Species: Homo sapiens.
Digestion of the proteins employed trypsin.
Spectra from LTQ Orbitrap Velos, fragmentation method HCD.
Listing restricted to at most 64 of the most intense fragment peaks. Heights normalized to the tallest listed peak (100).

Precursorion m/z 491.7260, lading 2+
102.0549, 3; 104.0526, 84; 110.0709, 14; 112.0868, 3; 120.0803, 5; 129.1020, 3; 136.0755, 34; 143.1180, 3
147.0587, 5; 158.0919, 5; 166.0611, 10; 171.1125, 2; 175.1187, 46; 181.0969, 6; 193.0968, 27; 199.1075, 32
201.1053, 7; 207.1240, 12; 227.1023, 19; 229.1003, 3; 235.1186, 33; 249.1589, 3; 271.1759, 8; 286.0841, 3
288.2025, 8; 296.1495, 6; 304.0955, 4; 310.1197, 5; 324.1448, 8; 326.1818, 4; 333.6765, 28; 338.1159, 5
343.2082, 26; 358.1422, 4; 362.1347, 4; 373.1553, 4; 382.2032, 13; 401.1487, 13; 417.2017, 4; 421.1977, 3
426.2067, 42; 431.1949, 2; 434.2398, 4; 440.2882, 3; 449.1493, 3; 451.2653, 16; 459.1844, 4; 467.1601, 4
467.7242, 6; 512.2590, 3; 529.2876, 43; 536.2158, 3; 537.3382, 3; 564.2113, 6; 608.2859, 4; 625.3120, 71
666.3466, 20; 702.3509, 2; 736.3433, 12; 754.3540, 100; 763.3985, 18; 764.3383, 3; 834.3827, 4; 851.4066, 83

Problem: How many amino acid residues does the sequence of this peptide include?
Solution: 7 residues.

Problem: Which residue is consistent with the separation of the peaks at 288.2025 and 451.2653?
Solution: The distance between the peaks is 163.0628, which fits the residue mass of tyrosine (Y), 163.0633.

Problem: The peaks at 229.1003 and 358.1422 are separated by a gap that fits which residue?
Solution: Peak-to-peak difference 129.0419; matches glutamate (E), residue mass 129.0426.

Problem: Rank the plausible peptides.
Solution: MPEC[+71.0371]YIR - probable, 90%

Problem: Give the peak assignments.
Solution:
175.12,y1
288.20,y2
451.27,y3
625.31,y4
754.35,y5
851.41,y6
426.21,y6 2+
229.10,b2
358.14,b3
158.09,y1-NH3
271.18,y2-NH3
434.24,y3-NH3
608.29,y4-NH3
736.34,y5-H2O
834.38,y6-NH3
417.20,y6-H2O 2+
201.11,a2
199.11,internal PE-CO
227.10,internal PE
286.08,internal EC[+71.0371]-H2O
304.10,internal EC[+71.0371]
310.12,internal C[+71.0371]Y-CO
338.12,internal C[+71.0371]Y
401.15,internal PEC[+71.0371]
449.15,internal EC[+71.0371]Y-H2O
467.16,internal EC[+71.0371]Y
564.21,internal PEC[+71.0371]Y
102.05,imm E
104.05,imm M
112.09,imm R-NH3
136.08,imm Y

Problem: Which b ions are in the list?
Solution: b2 and b3.

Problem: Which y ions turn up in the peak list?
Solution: y1, y2, y3, y4, y5 and y6.